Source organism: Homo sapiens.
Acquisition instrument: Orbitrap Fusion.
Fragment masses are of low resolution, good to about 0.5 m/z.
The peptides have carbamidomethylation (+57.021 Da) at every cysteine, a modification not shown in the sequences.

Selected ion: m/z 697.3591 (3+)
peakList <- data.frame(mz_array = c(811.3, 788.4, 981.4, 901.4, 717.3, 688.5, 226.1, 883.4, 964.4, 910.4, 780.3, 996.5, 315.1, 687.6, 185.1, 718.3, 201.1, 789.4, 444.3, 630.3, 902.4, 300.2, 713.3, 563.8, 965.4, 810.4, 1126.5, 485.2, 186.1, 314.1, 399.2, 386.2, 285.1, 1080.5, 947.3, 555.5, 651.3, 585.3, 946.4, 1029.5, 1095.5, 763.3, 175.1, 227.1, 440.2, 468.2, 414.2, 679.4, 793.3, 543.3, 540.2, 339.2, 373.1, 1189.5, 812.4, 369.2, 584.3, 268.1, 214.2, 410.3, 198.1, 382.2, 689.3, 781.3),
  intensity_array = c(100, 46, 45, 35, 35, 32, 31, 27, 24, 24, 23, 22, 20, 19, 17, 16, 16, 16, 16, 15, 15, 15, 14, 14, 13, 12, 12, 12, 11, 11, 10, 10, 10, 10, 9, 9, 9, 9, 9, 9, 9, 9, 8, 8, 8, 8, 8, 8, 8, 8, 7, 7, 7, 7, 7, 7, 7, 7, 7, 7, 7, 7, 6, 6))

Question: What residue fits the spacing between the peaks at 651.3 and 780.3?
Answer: The residue matching the gap of 129.0 is glutamate (E), residue mass 129.0.

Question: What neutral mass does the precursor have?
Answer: 2089.055 Da [(m/z − 1.00728) × 3].

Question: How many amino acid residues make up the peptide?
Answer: Residues: 20.

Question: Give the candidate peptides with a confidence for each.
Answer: K[Label:13C(6)15N(2)]ANNSQEPSPQLASSVASTR[Label:13C(6)15N(4)], probability 0.99

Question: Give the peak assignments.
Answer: 185.1 [y1], 268.1 [y2-H2O], 373.1 [y3], 444.3 [y4], 543.3 [y5], 563.8 [y11^2], 630.3 [y6], 651.3 [b6], 687.6 [b13^2], 717.3 [y7], 718.3 [y7 13C], 763.3 [b7-NH3], 780.3 [b7], 781.3 [b7 13C], 788.4 [y8], 789.4 [y8 13C], 883.4 [y9-H2O], 901.4 [y9], 902.4 [y9 13C], 946.4 [b9-H2O], 964.4 [b9], 965.4 [b9 13C], 1029.5 [y10], 1126.5 [y11], 1189.5 [b11]

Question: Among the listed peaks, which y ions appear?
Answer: y1, y3, y4, y5, y6, y7, y8, y9, y10 and y11.